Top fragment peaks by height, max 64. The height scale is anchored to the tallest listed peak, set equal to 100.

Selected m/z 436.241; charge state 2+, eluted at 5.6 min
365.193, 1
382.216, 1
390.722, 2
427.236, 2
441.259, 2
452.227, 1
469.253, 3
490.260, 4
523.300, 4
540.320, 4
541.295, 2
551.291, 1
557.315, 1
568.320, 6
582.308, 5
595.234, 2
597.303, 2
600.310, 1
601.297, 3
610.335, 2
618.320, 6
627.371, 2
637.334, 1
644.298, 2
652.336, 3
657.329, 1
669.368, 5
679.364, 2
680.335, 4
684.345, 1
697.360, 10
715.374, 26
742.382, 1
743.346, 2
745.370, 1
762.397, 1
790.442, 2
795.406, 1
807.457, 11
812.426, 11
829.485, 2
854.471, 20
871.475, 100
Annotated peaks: y4 at 490.260; y5 at 618.320; y6 at 715.374; b3 at 382.216; b4 at 469.253; b5 at 568.320; b6 at 697.360; y5-H2O at 600.310; y5-NH3 at 601.297; b3-NH3 at 365.193; b4-NH3 at 452.227; b5-NH3 at 551.291; b6-H2O at 679.364; b6-NH3 at 680.335; a4 at 441.259; a6 at 669.368; parent-H2O(2+) at 427.236; parent at 871.475
Match: RPQSVER
Estimated probability: 99%
Modifications: none
Elemental formula: C35H62N14O12
Theoretical neutral mass: 870.4672 Da
Matched intensity: 68%
Bonds covered: 6 of 6
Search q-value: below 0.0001
Protein's organism: Mus musculus
Order taken from the database: none

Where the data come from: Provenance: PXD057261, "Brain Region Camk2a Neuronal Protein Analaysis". Origin (species): Mus musculus. Experimental condition: extract: BONCAT-labelled protein enrichment (DBCO beads). Peptides were produced with trypsin as the protease. Instrument = timsTOF Pro.